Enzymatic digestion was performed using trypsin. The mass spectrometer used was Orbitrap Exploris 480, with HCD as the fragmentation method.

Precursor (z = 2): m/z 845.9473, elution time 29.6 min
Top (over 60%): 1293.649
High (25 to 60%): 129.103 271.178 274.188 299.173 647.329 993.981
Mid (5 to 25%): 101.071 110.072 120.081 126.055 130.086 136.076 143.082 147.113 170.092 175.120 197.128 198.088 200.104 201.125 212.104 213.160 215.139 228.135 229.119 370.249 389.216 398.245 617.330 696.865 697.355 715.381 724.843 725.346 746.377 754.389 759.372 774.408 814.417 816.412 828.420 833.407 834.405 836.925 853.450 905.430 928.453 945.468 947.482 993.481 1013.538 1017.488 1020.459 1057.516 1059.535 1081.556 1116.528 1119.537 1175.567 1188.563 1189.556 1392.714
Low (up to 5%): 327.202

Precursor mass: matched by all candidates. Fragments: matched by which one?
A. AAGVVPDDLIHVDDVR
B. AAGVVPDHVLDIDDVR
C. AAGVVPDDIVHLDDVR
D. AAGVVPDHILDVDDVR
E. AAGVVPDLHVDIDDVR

Answer: C, AAGVVPDDIVHLDDVR.

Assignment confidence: confident
Fragment annotation:
ion	m/z
imm. H	110.072
b2	143.082
y1	175.120
int(VP)	197.128
b3	200.104
int(DI-CO)	201.125
int(IV)	213.160
int(AGV)	228.135
int(DI)	229.119
a4	271.178
y2	274.188
b4	299.173
int(AGVV)	327.202
a5	370.249
y3	389.216
b5	398.245
y5	617.330
y11 2+	647.329
y12 2+	696.865
a8	697.355
b8	725.346
y6	754.389
y7	853.450
y9	1081.556
y11	1293.649
y12	1392.714